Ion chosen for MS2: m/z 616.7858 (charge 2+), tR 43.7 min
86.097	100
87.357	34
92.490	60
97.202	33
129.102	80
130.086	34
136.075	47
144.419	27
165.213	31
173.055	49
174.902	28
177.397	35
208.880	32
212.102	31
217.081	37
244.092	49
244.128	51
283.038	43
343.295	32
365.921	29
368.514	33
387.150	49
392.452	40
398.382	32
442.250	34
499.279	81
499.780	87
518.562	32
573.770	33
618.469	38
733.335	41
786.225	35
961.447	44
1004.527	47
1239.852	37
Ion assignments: imm L/I = 86.097, y1-H2O = 129.102, y1-NH3 = 130.086, b2 = 173.055, a3 = 244.128, b4 = 387.150, y6 = 733.335, y8 = 961.447
Proposed sequence: DGVDIDEENVK [strong]
Modified residues: none; Formula: C50H81N13O23; Precursor error: +0.2 ppm; Cleavages seen: 4 of 10; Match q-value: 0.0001; From protein: Neural cell adhesion molecule 3 (ncam3, A0A671WMP0); Observed mass: 1231.557 Da; Order taken from the database: D1-G2, D6-K11

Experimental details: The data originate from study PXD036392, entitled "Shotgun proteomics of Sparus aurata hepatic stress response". The specimen is from Sparus aurata. Sample conditions: material: liver; trial: net handling; time: 45 days. Protein digestion was performed with trypsin. Recorded on Q Exactive.